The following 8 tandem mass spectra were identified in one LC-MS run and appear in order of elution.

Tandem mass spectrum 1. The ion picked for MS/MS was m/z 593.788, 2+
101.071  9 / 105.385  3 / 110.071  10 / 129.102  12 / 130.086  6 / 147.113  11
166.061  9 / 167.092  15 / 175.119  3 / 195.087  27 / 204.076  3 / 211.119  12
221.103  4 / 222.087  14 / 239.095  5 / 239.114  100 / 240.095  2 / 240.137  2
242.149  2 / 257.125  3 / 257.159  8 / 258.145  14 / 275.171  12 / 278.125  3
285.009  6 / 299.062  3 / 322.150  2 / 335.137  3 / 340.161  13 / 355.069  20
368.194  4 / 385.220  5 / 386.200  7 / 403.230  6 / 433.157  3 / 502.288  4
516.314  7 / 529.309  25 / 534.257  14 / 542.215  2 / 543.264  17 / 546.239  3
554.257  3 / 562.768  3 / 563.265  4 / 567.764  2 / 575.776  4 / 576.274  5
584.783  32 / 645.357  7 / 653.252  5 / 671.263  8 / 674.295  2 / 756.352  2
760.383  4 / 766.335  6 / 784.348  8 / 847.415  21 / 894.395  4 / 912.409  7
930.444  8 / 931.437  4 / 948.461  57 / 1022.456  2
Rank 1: THTSDELQQK, probability 0.99
What each peak is:
m/z 101.071: imm(Q)
m/z 110.071: imm(H)
m/z 129.102: y(1)-H2O
m/z 130.086: y(1)-NH3
m/z 147.113: y(1)
m/z 211.119: a(2)
m/z 221.103: b(2)-H2O
m/z 239.114: b(2)
m/z 242.149: int LQ
m/z 257.125: int QQ
m/z 257.159: y(2)-H2O
m/z 258.145: y(2)-NH3
m/z 275.171: y(2)
m/z 322.150: b(3)-H2O
m/z 340.161: b(3)
m/z 385.220: y(3)-H2O
m/z 386.200: y(3)-NH3
m/z 403.230: y(3)
m/z 433.157: int TSDE
m/z 516.314: y(4)
m/z 534.257: y(9)-H2O 2+
m/z 542.215: b(5)
m/z 543.264: y(9) 2+
m/z 584.783: p-H2O 2+
m/z 645.357: y(5)
m/z 653.252: b(6)-H2O
m/z 671.263: b(6)
m/z 756.352: a(7)
m/z 760.383: y(6)
m/z 766.335: b(7)-H2O
m/z 784.348: b(7)
m/z 847.415: y(7)
m/z 894.395: b(8)-H2O
m/z 912.409: b(8)
m/z 930.444: y(8)-H2O
m/z 931.437: y(8)-NH3
m/z 948.461: y(8)
m/z 1022.456: b(9)-H2O

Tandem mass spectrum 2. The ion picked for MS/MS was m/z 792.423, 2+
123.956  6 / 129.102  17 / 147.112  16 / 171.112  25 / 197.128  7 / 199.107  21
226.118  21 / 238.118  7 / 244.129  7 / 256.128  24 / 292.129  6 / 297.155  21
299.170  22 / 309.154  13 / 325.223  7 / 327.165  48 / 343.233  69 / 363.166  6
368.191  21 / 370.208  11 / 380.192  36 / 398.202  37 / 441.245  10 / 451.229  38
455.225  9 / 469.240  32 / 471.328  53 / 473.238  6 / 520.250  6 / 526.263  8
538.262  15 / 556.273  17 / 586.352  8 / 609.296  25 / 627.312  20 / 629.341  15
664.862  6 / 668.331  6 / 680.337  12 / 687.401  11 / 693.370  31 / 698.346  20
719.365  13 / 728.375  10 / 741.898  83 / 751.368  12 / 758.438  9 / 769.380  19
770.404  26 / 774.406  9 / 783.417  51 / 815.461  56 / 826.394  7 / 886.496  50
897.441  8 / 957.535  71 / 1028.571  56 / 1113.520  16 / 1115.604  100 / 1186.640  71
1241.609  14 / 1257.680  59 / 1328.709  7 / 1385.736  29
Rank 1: TPGAAASAAAGATDKPVK, probability 0.99
What each peak is:
m/z 129.102: y(1)-H2O
m/z 147.112: y(1)
m/z 171.112: a(2)
m/z 197.128: int PV
m/z 199.107: b(2)
m/z 226.118: int PGA
m/z 238.118: b(3)-H2O
m/z 244.129: int DK
m/z 256.128: b(3)
m/z 297.155: int PGAA
m/z 299.170: a(4)
m/z 309.154: b(4)-H2O
m/z 325.223: y(3)-H2O
m/z 327.165: b(4)
m/z 343.233: y(3)
m/z 368.191: int PGAAA
m/z 370.208: a(5)
m/z 380.192: b(5)-H2O
m/z 398.202: b(5)
m/z 441.245: a(6)
m/z 451.229: b(6)-H2O
m/z 455.225: int PGAAAS
m/z 469.240: b(6)
m/z 471.328: y(4)
m/z 538.262: b(7)-H2O
m/z 556.273: b(7)
m/z 586.352: y(5)
m/z 609.296: b(8)-H2O
m/z 627.312: b(8)
m/z 629.341: y(14) 2+
m/z 664.862: y(15) 2+
m/z 680.337: b(9)-H2O
m/z 687.401: y(6)
m/z 693.370: y(16) 2+
m/z 698.346: b(9)
m/z 719.365: b(17) 2+
m/z 741.898: y(17) 2+
m/z 751.368: b(10)-H2O
m/z 758.438: y(7)
m/z 769.380: b(10)
m/z 783.417: p-H2O 2+
m/z 815.461: y(8)
m/z 886.496: y(9)
m/z 897.441: b(12)
m/z 957.535: y(10)
m/z 1028.571: y(11)
m/z 1113.520: b(14)
m/z 1115.604: y(12)
m/z 1186.640: y(13)
m/z 1241.609: b(15)
m/z 1257.680: y(14)
m/z 1328.709: y(15)
m/z 1385.736: y(16)

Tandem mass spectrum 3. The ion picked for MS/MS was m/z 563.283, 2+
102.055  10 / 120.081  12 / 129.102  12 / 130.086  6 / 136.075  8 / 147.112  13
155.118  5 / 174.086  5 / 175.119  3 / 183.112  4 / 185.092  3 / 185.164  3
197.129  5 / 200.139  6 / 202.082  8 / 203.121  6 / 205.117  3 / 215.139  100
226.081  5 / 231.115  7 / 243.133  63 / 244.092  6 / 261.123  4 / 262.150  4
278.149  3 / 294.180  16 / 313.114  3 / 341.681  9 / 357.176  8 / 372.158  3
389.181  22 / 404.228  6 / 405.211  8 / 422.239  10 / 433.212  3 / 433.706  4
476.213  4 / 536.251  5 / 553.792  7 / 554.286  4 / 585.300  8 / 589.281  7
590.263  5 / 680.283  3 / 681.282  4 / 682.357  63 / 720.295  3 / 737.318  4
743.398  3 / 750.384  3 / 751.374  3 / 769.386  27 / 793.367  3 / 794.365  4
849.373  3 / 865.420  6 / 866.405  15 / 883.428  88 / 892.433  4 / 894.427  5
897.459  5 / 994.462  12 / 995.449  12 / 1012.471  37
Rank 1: IENSPYQFK, probability 0.99
What each peak is:
m/z 102.055: imm(E)
m/z 120.081: imm(F)
m/z 129.102: y(1)-H2O
m/z 130.086: y(1)-NH3
m/z 136.075: imm(Y)
m/z 147.112: y(1)
m/z 174.086: int NS-CO
m/z 185.092: int SP
m/z 202.082: int NS
m/z 215.139: a(2)
m/z 226.081: int EN-H2O
m/z 243.133: b(2)
m/z 244.092: int EN
m/z 261.123: int PY
m/z 294.180: y(2)
m/z 341.681: y(5) 2+
m/z 357.176: b(3)
m/z 389.181: int PYQ
m/z 404.228: y(3)-H2O
m/z 405.211: y(3)-NH3
m/z 422.239: y(3)
m/z 433.212: y(7)-H2O 2+
m/z 433.706: y(7)-NH3 2+
m/z 476.213: int SPYQ
m/z 536.251: int PYQF
m/z 585.300: y(4)
m/z 682.357: y(5)
m/z 751.374: y(6)-H2O
m/z 769.386: y(6)
m/z 865.420: y(7)-H2O
m/z 866.405: y(7)-NH3
m/z 883.428: y(7)
m/z 994.462: y(8)-H2O
m/z 995.449: y(8)-NH3
m/z 1012.471: y(8)

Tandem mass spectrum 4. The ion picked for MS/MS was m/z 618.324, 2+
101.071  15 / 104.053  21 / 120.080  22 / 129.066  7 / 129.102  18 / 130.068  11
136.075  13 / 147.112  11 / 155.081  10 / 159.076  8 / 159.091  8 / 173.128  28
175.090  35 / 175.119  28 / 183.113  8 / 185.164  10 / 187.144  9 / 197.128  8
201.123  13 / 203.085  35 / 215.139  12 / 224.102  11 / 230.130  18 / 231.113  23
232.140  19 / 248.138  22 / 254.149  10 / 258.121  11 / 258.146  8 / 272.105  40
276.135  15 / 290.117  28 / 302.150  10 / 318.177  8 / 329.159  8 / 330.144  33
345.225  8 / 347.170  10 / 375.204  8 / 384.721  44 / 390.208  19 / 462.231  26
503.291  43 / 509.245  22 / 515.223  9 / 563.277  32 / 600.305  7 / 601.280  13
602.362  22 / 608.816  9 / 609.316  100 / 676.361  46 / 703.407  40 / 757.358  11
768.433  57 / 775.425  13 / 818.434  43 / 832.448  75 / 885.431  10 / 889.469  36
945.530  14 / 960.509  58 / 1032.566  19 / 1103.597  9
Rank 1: QFAADTVSAIGR, probability 0.99
What each peak is:
m/z 101.071: a(1)
m/z 120.080: imm(F)
m/z 175.119: y(1)
m/z 232.140: y(2)
m/z 248.138: a(2)
m/z 258.121: b(2)-H2O
m/z 258.146: int VSA
m/z 276.135: b(2)
m/z 329.159: b(3)-H2O
m/z 330.144: b(3)-NH3
m/z 345.225: y(3)
m/z 347.170: b(3)
m/z 503.291: y(5)
m/z 515.223: b(5)-H2O
m/z 602.362: y(6)
m/z 609.316: p-H2O 2+
m/z 703.407: y(7)
m/z 818.434: y(8)
m/z 889.469: y(9)
m/z 960.509: y(10)

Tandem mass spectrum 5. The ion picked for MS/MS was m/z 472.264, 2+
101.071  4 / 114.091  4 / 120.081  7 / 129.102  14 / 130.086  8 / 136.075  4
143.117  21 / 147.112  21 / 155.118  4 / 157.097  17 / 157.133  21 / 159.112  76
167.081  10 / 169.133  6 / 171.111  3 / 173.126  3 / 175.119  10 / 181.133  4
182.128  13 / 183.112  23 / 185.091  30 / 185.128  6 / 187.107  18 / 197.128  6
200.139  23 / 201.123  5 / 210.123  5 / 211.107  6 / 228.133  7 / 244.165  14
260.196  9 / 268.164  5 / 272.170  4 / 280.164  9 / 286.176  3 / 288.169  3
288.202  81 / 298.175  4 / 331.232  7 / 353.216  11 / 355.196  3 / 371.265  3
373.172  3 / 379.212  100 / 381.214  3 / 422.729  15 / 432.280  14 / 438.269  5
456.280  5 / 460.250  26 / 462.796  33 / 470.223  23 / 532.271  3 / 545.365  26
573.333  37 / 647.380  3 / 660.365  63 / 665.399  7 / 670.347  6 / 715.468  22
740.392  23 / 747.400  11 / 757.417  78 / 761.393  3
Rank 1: SVPSLGDLR, probability 0.99
What each peak is:
m/z 143.117: int LG-CO
m/z 157.097: int PS-CO
m/z 159.112: a(2)
m/z 167.081: int PS-H2O
m/z 169.133: int VP-CO
m/z 171.111: int LG
m/z 173.126: int SL-CO
m/z 175.119: y(1)
m/z 183.112: int SL-H2O
m/z 185.091: int PS
m/z 187.107: b(2)
m/z 197.128: int VP
m/z 201.123: int SL
m/z 280.164: int PSL-H2O
m/z 288.202: y(2)
m/z 298.175: int PSL
m/z 355.196: int PSLG
m/z 373.172: int SLGD
m/z 379.212: y(7) 2+
m/z 460.250: y(4)
m/z 470.223: int PSLGD
m/z 573.333: y(5)
m/z 660.365: y(6)
m/z 740.392: y(7)-NH3
m/z 757.417: y(7)
Looks chimeric with: QVGIITAIK, charge 2, m/z 471.80; its peaks: y(1) 147.112, b(2) 228.133, y(2) 260.196, y(3) 331.232, y(4) 432.280, y(5) 545.365, y(7) 715.468

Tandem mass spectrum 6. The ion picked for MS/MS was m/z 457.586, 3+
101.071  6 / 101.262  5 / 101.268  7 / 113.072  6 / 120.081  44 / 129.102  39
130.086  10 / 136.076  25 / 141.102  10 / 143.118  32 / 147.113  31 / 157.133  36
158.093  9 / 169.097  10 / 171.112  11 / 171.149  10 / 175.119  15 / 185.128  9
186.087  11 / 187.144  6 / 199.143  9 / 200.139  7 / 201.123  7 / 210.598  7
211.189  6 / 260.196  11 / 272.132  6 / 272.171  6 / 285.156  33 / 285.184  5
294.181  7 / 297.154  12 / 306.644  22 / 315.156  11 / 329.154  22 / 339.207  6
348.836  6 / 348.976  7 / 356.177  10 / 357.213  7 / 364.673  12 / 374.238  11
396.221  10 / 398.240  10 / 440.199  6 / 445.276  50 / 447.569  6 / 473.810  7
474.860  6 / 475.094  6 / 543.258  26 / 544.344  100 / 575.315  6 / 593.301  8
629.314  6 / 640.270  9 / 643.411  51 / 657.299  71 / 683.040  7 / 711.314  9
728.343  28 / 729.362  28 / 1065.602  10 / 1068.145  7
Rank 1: APGLGM[+15.9949]NAVVANLK, probability 0.98
What each peak is:
m/z 129.102: y(1)-H2O
m/z 130.086: y(1)-NH3
m/z 141.102: a(2)
m/z 143.118: int GL-CO
m/z 147.113: y(1)
m/z 158.093: int NA-CO
m/z 169.097: b(2)
m/z 171.112: int GL
m/z 171.149: int VV-CO
m/z 186.087: int NA
m/z 199.143: int VV
m/z 260.196: y(2)
m/z 285.156: int NAV
m/z 357.213: y(3)-NH3
m/z 374.238: y(3)
m/z 396.221: b(5)
m/z 398.240: int VANL
m/z 445.276: y(4)
m/z 543.258: b(6)
m/z 544.344: y(5)
m/z 593.301: b(7)-CH4SO
m/z 640.270: b(7)-NH3
m/z 643.411: y(6)
m/z 657.299: b(7)
m/z 711.314: b(8)-NH3
m/z 728.343: b(8)

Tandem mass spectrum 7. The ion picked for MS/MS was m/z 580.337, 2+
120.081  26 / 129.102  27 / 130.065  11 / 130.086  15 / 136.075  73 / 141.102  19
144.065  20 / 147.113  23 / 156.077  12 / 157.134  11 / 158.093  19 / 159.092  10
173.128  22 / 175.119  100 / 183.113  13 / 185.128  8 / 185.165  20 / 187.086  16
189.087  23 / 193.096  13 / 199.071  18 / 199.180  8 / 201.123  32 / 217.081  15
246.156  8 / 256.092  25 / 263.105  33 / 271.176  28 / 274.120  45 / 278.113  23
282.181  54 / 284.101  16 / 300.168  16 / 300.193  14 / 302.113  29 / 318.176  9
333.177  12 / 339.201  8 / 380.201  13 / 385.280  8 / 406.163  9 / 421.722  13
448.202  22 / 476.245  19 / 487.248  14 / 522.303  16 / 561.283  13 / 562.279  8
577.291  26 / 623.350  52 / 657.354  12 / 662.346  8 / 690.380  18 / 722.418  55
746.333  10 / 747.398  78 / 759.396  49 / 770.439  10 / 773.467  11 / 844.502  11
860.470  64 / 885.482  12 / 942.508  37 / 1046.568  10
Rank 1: LSVIGLTGTNGK, probability 0.99
What each peak is:
m/z 129.102: y(1)-H2O
m/z 130.086: y(1)-NH3
m/z 147.113: y(1)
m/z 173.128: a(2)
m/z 183.113: b(2)-H2O
m/z 201.123: b(2)
m/z 282.181: b(3)-H2O
m/z 300.168: y(3)-H2O
m/z 300.193: b(3)
m/z 318.176: y(3)
m/z 476.245: y(5)
m/z 577.291: y(6)
m/z 690.380: y(7)
m/z 747.398: y(8)
m/z 860.470: y(9)
m/z 1046.568: y(11)

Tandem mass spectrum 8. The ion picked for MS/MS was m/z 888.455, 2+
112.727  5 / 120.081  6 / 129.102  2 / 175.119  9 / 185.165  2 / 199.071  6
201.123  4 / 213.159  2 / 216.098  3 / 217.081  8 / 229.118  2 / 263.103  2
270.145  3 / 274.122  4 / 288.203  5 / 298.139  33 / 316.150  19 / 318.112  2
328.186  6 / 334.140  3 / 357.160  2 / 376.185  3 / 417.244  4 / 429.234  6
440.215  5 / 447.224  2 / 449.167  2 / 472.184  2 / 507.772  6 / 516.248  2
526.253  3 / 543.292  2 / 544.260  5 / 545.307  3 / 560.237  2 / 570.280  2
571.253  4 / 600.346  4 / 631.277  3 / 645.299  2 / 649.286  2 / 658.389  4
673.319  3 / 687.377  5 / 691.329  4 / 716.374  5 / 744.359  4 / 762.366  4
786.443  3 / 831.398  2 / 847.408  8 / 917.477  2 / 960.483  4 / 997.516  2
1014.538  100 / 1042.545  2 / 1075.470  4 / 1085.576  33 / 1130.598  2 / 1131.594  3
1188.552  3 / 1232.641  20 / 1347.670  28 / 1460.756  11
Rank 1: DTVLDFAPMQLQEIR, probability 0.99
What each peak is:
m/z 120.081: imm(F)
m/z 175.119: y(1)
m/z 185.165: int VL-CO
m/z 199.071: b(2)-H2O
m/z 201.123: int TV
m/z 213.159: int VL
m/z 217.081: b(2)
m/z 229.118: int LD
m/z 263.103: int DF
m/z 288.203: y(2)
m/z 298.139: b(3)-H2O
m/z 316.150: b(3)
m/z 328.186: int VLD
m/z 334.140: int DFA
m/z 357.160: int PMQ
m/z 376.185: int LDF
m/z 417.244: y(3)
m/z 429.234: b(4)
m/z 447.224: int LDFA
m/z 507.772: y(8) 2+
m/z 526.253: b(5)-H2O
m/z 543.292: y(9) 2+
m/z 544.260: b(5)
m/z 545.307: y(4)
m/z 658.389: y(5)
m/z 673.319: b(6)-H2O
m/z 691.329: b(6)
m/z 744.359: b(7)-H2O
m/z 762.366: b(7)
m/z 786.443: y(6)
m/z 997.516: y(8)-NH3
m/z 1014.538: y(8)
m/z 1085.576: y(9)
m/z 1232.641: y(10)
m/z 1347.670: y(11)
m/z 1460.756: y(12)

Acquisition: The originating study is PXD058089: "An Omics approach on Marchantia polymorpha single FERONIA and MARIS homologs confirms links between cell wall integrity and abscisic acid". Taxonomy: Marchantia polymorpha. Sample conditions: run type: fraction series; material: thallus with rhizoids; pooled conditions: Tak-1, Tak-2, Mpfer-1, Mpmri-1; extract: strong cation exchange fractionation; fraction: SCX fraction 6. Protease for the digest: trypsin. Note that the data were acquired on Q Exactive Plus with HCD fragmentation.